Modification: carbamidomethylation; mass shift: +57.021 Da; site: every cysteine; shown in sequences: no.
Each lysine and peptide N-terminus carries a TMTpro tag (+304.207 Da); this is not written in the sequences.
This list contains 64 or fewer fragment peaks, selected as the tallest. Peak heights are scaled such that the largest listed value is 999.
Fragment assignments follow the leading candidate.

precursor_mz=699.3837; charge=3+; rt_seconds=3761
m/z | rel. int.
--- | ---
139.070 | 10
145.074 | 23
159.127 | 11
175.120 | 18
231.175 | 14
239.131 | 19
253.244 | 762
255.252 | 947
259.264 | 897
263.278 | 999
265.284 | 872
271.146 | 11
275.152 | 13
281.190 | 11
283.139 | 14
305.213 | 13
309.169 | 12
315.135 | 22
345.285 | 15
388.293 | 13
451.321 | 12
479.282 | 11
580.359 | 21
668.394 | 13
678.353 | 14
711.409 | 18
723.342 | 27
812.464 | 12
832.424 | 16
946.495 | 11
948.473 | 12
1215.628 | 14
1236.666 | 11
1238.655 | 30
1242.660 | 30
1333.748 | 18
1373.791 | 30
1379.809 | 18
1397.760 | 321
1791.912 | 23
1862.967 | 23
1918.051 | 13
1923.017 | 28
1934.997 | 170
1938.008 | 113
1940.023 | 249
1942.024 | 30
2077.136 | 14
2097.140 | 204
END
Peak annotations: 451.321 = y1 +K, 580.359 = y2 +E, 711.409 = y3 +M, 812.464 = y4 +T, 1373.791 = y6 +KE, 479.282 = b2 +SS, 723.342 = b4 +ED, 305.213 = tag ion
Top candidate: SSEDKETMEK
Match probability: 85%
PTMs: only the fixed ones | Molecular formula: C70[13C]21H153N15[15N]6O31S | Calculated mass: 2095.1289 Da | Error: +0.2 ppm | Intensity explained: 2% | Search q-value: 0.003 | Neutral mass: 2095.129 Da | Termini: one end was not made by the enzyme | Order not shown by the fragments: S1-S2, E3-D4, K5-E6

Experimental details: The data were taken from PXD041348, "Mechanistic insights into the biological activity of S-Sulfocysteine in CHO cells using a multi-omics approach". Sample origin: Cricetulus griseus. Conditions of this sample: run type: fraction series; strain: CHO-K1 GS; material: cells; extract: tryptic peptides, high pH reversed-phase fraction; fraction: fraction 2. The peptides come from proteins digested with trypsin. The experiment used timsTOF Pro as its mass spectrometer.